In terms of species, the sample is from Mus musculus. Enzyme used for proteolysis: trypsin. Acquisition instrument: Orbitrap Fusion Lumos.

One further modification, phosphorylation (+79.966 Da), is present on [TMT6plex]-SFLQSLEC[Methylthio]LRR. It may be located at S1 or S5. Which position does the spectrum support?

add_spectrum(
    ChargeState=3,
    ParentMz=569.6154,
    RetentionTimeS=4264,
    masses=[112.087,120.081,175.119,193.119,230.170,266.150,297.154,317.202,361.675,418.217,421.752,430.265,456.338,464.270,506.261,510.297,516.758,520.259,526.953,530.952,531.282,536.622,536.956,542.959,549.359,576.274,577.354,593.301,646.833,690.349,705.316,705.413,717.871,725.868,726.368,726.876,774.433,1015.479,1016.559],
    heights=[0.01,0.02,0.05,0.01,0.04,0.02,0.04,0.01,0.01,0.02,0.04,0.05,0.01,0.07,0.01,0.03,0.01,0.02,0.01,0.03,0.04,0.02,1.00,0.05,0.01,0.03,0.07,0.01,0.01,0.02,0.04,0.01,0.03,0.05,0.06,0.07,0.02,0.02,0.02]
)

When tested against b2 at 464.270, b3 at 577.354 and b4 at 705.413, the placement at S5 holds and the placement at S1 does not. Assigned site S5: [TMT6plex]-SFLQS[Phospho]LEC[Methylthio]LRR.

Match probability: 99%
Annotation: y1 (175.119), y4 (593.301), y4²⁺ (297.154), y5²⁺ (361.675), y6²⁺ (418.217), b1 (317.202), b2 (464.270), b3 (577.354), b4 (705.413), y4-NH3 (576.274), y5-NH3 (705.316), y8-H3PO4²⁺ (516.758), y10-H3PO4²⁺ (646.833), b5-H3PO4 (774.433), b7-H3PO4 (1016.559), b10-H3PO4²⁺ (717.871), a3 (549.359), p-H3PO4³⁺ (536.956), imm(R-NH3) (112.087), imm(F) (120.081), intact tag (230.170)